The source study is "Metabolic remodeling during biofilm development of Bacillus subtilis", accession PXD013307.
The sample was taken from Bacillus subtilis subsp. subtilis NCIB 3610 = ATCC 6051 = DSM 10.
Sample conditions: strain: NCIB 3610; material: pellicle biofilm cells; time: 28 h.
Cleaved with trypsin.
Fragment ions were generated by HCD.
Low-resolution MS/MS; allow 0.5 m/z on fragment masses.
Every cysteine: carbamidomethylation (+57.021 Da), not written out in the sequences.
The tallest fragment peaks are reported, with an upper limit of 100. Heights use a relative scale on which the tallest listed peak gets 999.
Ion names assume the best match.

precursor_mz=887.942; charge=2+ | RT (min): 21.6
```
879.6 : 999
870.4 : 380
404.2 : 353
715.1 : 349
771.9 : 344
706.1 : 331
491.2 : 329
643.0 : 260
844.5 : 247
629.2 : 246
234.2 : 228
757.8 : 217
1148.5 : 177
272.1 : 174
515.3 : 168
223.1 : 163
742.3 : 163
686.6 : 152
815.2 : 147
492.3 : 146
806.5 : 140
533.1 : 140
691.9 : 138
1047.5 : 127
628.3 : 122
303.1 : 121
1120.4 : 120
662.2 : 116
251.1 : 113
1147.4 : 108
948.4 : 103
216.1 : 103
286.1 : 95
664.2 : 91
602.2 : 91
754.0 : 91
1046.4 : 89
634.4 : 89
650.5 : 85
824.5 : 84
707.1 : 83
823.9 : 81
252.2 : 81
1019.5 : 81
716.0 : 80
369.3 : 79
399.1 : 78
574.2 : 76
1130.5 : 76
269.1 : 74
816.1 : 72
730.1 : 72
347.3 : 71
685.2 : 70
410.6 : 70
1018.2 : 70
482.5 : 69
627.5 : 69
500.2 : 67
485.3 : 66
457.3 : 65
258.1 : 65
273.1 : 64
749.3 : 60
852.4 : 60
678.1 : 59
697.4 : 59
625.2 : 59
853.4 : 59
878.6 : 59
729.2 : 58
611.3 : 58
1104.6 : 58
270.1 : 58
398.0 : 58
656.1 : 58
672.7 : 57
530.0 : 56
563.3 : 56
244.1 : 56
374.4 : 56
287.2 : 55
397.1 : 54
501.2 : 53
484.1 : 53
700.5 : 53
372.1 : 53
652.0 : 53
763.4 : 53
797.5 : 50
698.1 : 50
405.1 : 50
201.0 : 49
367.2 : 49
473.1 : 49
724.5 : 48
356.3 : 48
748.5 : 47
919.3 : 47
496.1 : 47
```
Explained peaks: y2+ +SK (234.2), y3+ +I (347.3), y4+ +G (404.2), y5+ +S (491.2), y6+ +H (628.3), y7+ +T (729.2), b2+ +ER (286.1), b8+ (1046.4), b9+ +T (1147.4), b12++ +HSG (715.1), b13++ +I (771.9), y2-H2O+ (216.1), y5-H2O+ (473.1), y6-NH3+ (611.3), b2-NH3+ (269.1), b9-NH3+ (1130.5), a2+ (258.1), y5+ 13C (492.3)
ID: ERFEEQQVTHSGISK [0.99]
Formula: C75H119N23O27; Theoretical neutral mass: 1773.8646 Da; Explained intensity: 24%; Taxon: Bacillus subtilis; Precursor neutral mass: 1773.869 Da